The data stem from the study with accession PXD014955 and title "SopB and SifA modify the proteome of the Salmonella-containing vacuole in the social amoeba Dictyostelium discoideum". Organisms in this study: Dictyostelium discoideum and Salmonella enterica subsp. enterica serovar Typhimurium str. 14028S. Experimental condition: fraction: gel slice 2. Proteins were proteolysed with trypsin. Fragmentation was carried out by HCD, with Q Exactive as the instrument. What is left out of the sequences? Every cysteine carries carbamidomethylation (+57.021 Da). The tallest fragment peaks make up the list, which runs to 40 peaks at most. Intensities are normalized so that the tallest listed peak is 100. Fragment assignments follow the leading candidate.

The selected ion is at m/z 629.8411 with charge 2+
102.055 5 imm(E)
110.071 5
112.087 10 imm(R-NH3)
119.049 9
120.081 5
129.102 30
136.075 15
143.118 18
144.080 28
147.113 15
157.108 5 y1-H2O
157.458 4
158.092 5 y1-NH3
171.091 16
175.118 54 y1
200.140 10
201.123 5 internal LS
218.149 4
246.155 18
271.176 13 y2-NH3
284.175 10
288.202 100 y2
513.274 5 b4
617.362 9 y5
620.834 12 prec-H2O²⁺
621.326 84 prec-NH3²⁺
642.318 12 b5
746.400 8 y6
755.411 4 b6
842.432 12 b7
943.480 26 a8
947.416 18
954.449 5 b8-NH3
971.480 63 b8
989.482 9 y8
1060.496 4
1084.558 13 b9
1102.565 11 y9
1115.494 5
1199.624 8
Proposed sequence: RLNEELSELR
Certainty: 99%
Calculated mass: 1257.6677 Da
Mass error: -0.1 ppm
Intensity explained: 68%
Cleavages seen: 8 of 9
Order not fixed by the main ion series: N3-E4